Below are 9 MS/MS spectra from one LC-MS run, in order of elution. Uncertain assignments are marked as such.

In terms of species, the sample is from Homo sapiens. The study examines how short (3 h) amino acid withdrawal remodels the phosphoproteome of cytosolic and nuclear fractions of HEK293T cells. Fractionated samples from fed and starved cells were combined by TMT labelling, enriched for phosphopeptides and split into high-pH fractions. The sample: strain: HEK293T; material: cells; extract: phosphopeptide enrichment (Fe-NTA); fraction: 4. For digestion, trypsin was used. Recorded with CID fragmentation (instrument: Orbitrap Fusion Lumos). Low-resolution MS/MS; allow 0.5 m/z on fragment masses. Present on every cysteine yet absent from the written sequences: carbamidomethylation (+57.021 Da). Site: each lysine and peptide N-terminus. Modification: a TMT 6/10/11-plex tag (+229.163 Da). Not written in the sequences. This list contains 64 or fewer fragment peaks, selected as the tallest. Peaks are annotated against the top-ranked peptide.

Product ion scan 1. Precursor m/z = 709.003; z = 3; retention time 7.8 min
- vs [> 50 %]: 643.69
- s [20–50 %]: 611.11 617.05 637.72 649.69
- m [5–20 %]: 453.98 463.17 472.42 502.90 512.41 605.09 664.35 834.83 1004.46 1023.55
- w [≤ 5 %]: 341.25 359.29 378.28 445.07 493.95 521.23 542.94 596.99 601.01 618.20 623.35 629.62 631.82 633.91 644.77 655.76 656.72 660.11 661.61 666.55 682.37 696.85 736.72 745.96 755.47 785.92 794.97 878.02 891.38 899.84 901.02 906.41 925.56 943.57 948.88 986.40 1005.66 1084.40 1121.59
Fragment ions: 359.29 -> y3 +PSR, 1004.46 -> y8, 502.90 -> y8++, 1121.59 -> b5, 453.98 -> y8-H3PO4++, 493.95 -> y8-H2O++, 1023.55 -> b5-H3PO4, 512.41 -> b5-H3PO4++, 649.69 -> b7-H2O++, 834.83 -> b10-H3PO4++, 1005.66 -> y8 M+1
Rank 1: VKS[+79.9663]ST[+79.9663]PPRQS[+79.9663]PSR [0.45]; alternatively VKS[+79.9663]S[+79.9663]TPPRQS[+79.9663]PSR [0.05]; alternatively VKSS[+79.9663]T[+79.9663]PPRQS[+79.9663]PSR [0.05]; alternatively VKS[+79.9663]STPPRQS[+79.9663]PS[+79.9663]R [0.05]; alternatively other [0.40]
The doubt is over which residue is modified.
Measured neutral mass: 2123.987 Da

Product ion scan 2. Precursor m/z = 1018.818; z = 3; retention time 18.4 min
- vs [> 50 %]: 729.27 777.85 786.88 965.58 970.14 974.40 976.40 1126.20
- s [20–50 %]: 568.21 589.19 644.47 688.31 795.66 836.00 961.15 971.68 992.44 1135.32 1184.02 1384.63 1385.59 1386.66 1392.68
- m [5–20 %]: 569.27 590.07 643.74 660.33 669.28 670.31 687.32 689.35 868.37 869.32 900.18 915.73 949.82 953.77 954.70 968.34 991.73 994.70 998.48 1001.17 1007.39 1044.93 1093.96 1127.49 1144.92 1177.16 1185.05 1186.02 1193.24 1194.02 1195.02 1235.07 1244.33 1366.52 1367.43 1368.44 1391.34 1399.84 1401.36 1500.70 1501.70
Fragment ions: 568.21 -> y5, 669.28 -> y6 +T, 868.37 -> y8 +AQ, 1384.63 -> y12, 1135.32 -> y18++, 589.19 -> b4, 688.31 -> b5 +V, 643.74 -> b9++, 777.85 -> b11++ +S[+79.9663]T, 900.18 -> b13++ +DE, 1193.24 -> b18++, 1366.52 -> y12-H2O, 786.88 -> b12-H3PO4++, 1044.93 -> b16-H3PO4++, 1195.02 -> b19-H3PO4++, 660.33 -> a5, 1391.34 -> b23-H3PO4++ or b22++, 569.27 -> y5 M+1, 590.07 -> b4 M+1, 689.35 -> b5 M+1, 869.32 -> y8 M+1
Rank 1: SASNVPSGKS[+79.9663]TDEEEEAQTPQAPR with an M+1 precursor [0.40]; alternatively SASNVPSGKST[+79.9663]DEEEEAQTPQAPR with an M+1 precursor [0.35]; alternatively SASNVPS[+79.9663]GKSTDEEEEAQTPQAPR with an M+1 precursor [0.15]; alternatively other [0.10]
The doubt is over which residue is modified.
Measured neutral mass: 3053.432 Da (M+1 peak)

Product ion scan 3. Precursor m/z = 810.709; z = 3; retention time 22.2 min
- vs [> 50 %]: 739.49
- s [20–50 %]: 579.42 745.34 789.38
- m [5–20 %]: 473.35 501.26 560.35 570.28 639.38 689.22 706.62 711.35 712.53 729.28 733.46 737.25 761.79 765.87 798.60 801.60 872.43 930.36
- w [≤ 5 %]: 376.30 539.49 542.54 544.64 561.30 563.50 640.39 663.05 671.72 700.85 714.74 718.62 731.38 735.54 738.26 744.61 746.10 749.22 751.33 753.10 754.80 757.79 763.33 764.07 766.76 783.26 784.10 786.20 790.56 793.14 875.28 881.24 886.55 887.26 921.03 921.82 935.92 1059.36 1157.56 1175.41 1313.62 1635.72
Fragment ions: 376.30 -> y1 +K, 473.35 -> y2 +P, 737.25 -> y4 +PS[+79.9663], 1175.41 -> y8, 671.72 -> y9++ +S[+79.9663], 886.55 -> b4, 542.54 -> y3-H3PO4, 639.38 -> y4-H3PO4, 711.35 -> b9-H3PO4++, 751.33 -> b9-H2O++, 754.80 -> b10-H3PO4++, 798.60 -> b11-H3PO4++, 930.36 -> b13-H3PO4++, 501.26 -> a3 or b5++, 579.42 -> b7-H3PO4++ or y8-H2O++, 706.62 -> y10-H2O++ or y10-NH3++, 738.26 -> y4 M+1
Rank 1: GEIKDSS[+79.9663]PS[+79.9663]SSPS[+79.9663]PK [0.50]; alternatively GEIKDSS[+79.9663]PSSS[+79.9663]PS[+79.9663]PK [0.25]; alternatively GEIKDSS[+79.9663]PS[+79.9663]SS[+79.9663]PSPK [0.10]; alternatively GEIKDSS[+79.9663]PSS[+79.9663]SPS[+79.9663]PK [0.05]
The doubt is over which residue is modified.
Measured neutral mass: 2429.105 Da

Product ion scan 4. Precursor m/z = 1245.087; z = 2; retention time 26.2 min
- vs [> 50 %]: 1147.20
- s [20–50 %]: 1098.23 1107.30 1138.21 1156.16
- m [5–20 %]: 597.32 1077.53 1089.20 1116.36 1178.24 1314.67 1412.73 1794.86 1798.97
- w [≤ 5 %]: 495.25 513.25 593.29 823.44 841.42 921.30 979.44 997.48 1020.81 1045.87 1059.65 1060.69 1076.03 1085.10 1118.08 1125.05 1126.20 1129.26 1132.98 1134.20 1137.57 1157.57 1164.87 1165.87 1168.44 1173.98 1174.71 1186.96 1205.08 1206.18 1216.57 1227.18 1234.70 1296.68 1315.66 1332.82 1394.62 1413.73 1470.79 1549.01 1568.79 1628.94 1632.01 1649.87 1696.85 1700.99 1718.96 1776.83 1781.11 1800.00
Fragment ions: 593.29 -> y5, 1412.73 -> y10, 1568.79 -> y11 +R, 1794.86 -> y13 +PE, 921.30 -> b7, 1077.53 -> b8 +R, 1174.71 -> b9 +P, 1628.94 -> b11 +PK, 997.48 -> b14++ +TS[+79.9663]P, 495.25 -> y5-H3PO4, 1314.67 -> y10-H3PO4, 1470.79 -> y11-H3PO4, 1696.85 -> y13-H3PO4, 597.32 -> b5-H3PO4, 823.44 -> b7-H3PO4, 979.44 -> b8-H3PO4, 1059.65 -> b8-H2O, 1157.57 -> b9-NH3, 1632.01 -> b12-H3PO4, 1798.97 -> b13-H3PO4, 1413.73 -> y10 M+1, 1800.00 -> b13-H3PO4 M+1
Rank 1: AGLGS[+79.9663]PERPPKTS[+79.9663]PGS[+79.9663]PR [0.95]
Measured neutral mass: 2488.159 Da

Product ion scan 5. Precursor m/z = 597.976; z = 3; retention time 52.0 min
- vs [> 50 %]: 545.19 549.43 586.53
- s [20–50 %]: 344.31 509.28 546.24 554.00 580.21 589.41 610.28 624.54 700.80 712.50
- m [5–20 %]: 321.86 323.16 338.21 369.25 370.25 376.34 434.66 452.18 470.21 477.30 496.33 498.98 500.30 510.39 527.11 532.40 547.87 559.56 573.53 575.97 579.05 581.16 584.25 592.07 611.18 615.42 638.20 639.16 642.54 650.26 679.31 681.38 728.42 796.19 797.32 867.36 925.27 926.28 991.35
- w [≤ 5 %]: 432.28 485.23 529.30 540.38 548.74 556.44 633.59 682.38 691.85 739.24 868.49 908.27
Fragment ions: 369.25 -> y3 +PPR, 509.28 -> y5 +AS[-18.0106], 610.28 -> y6 +T, 681.38 -> y7 +A, 796.19 -> y8 +D, 925.27 -> y9 +E, 575.97 -> y11++ +PQ, 624.54 -> y12++ +P, 432.28 -> b2 +MA, 545.19 -> b3 +L, 867.36 -> b6 +PPQ, 498.98 -> b7++ +E, 556.44 -> b8++ +D, 712.50 -> b12++, 615.42 -> y12-H2O++, 642.54 -> b10++ or b4, 510.39 -> y5 M+1, 546.24 -> b3 M+1, 611.18 -> y6 M+1, 682.38 -> y7 M+1, 797.32 -> y8 M+1, 868.49 -> b6 M+1
Rank 1: MALPPQEDATAS[-18.0106]PPR [0.55]; alternatively MALPPQEDAT[-18.0106]ASPPR [0.30]; alternatively other [0.15]
The doubt is over which residue is modified.
Measured neutral mass: 1790.906 Da

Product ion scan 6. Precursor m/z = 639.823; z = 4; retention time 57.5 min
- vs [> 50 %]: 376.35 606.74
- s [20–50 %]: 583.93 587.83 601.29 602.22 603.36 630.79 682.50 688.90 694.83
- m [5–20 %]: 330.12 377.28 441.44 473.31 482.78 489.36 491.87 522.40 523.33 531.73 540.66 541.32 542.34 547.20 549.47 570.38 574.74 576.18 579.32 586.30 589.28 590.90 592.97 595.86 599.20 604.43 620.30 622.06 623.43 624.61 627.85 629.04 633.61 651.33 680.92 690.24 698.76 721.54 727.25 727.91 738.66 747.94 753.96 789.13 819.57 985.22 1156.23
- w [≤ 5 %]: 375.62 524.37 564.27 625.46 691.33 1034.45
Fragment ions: 376.35 -> y1 +K, 489.36 -> y2 +I, 819.57 -> y5 +SEN, 587.83 -> y8++ +IQN, 680.92 -> y10++ +SV, 738.66 -> y11++ +D, 789.13 -> y12++ +T, 747.94 -> b12++, 586.30 -> y3-NH3, 599.20 -> b4-H3PO4, 549.47 -> b9-H3PO4++, 589.28 -> b9-H2O++, 592.97 -> b10-H3PO4++, 682.50 -> b11-H2O++, 698.76 -> b12-H3PO4++, 541.32 -> a3, 985.22 -> b17-H3PO4++ or y16-H2O++, 377.28 -> y1 M+1
Rank 1: TAS[+79.9663]QGPQTDSVIQNSENIK with an M+1 precursor [0.75]; alternatively T[+79.9663]ASQGPQTDSVIQNSENIK with an M+1 precursor [0.15]
The doubt is over which residue is modified.
Measured neutral mass: 2555.263 Da (M+1 peak)

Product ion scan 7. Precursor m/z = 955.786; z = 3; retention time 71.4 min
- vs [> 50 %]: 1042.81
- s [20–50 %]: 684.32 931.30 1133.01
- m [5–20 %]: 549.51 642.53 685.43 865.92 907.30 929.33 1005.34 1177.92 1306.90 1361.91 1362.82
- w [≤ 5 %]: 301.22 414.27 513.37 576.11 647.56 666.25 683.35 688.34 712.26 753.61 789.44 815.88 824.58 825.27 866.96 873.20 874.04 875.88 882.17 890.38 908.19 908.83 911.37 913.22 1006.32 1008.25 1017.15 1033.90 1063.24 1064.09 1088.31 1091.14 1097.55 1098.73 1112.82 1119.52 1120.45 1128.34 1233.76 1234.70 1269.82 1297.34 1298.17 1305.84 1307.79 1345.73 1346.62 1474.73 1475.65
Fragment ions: 874.04 -> y15++, 301.22 -> b1 +A, 414.27 -> b2 +L, 513.37 -> b3 +V, 642.53 -> b4 +E, 789.44 -> b5 +F, 1119.52 -> b8 +ESN, 1474.73 -> b11 +PEE, 666.25 -> y6-H3PO4, 907.30 -> y9-H3PO4, 647.56 -> y12-H3PO4++, 1297.34 -> b22-H3PO4++, 931.30 -> y16++ or b14++, 1042.81 -> b17-H2O++ or b17-NH3++, 1120.45 -> b8 M+1
Rank 1: ALVEFESNPEETREPGSPPS[+79.9663]VQ[+0.9840]R [0.80]; alternatively ALVEFESNPEETREPGS[+79.9663]PPSVQR with an M+1 precursor [0.05]; alternatively other [0.15]
Measured neutral mass: 2864.336 Da

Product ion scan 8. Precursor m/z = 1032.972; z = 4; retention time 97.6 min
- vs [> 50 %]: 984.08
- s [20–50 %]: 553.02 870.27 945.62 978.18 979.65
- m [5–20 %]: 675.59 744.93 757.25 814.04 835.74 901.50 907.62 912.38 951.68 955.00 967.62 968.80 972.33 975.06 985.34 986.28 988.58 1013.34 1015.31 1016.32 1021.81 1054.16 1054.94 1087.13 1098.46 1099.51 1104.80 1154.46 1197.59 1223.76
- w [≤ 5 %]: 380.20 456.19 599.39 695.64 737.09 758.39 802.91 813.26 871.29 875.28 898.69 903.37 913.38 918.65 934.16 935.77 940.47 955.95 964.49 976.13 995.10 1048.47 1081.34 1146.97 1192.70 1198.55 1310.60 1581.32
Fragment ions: 456.19 -> y4, 757.25 -> y7 +GED, 870.27 -> y8 +L, 985.34 -> y9 +D, 1098.46 -> y10 +I, 1197.59 -> y11 +V, 599.39 -> y11++, 1310.60 -> y12 +L, 951.68 -> y16++, 979.65 -> y26+++, 380.20 -> b3++ +GKD, 553.02 -> b6++ +ETD, 744.93 -> b10++, 955.00 -> b14++, 1104.80 -> b17-H2O++, 1054.16 -> b25-H3PO4+++, 978.18 -> b23-H3PO4+++ or b22+++, 758.39 -> y7 M+1, 871.29 -> y8 M+1, 986.28 -> y9 M+1, 1099.51 -> y10 M+1, 1198.55 -> y11 M+1
Rank 1: GKDETDSPTVHLGLDSDS[+79.9663]ES[+79.9663]ELVIDLGEDHSGR with an M+1 precursor [0.40]; alternatively GKDETDSPTVHLGLDS[+79.9663]DS[+79.9663]ESELVIDLGEDHSGR with an M+1 precursor [0.20]; alternatively GKDETDSPTVHLGLDS[+79.9663]DSES[+79.9663]ELVIDLGEDHSGR with an M+1 precursor [0.20]; alternatively other [0.20]
The doubt is over which residue is modified.
Measured neutral mass: 4127.859 Da (M+1 peak)

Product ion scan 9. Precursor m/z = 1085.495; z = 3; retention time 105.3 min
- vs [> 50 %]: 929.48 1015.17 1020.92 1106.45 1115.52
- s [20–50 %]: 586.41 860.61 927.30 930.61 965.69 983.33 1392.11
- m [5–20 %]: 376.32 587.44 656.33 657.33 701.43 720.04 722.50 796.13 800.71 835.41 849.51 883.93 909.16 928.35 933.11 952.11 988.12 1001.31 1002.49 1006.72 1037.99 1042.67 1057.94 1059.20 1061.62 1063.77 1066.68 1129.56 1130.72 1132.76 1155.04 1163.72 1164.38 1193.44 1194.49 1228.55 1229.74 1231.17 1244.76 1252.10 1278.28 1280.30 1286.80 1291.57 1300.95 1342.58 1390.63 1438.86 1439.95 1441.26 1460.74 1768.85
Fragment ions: 376.32 -> y1 +K, 586.41 -> y3 +PI, 701.43 -> y4 +D, 927.30 -> y6 +PE, 849.51 -> y12++, 933.11 -> y13++ +S[+79.9663], 1006.72 -> y14++ +F, 656.33 -> b4, 1001.31 -> b7 +PTF, 1115.52 -> b8 +N, 1390.63 -> b10 +QF, 883.93 -> y13-H3PO4++, 1061.62 -> y15-H2O++, 1460.74 -> y22-H2O++, 835.41 -> b13-H3PO4++, 1228.55 -> b19-H3PO4++, 800.71 -> y11++ or y12-H3PO4++, 1164.38 -> b17++ or b18-H3PO4++, 587.44 -> y3 M+1, 657.33 -> b4 M+1, 928.35 -> y6 M+1
Rank 1: SEPLPTFNQFS[+79.9663]PIS[+79.9663]S[+79.9663]PEPEDPIK [0.95]
Measured neutral mass: 3253.463 Da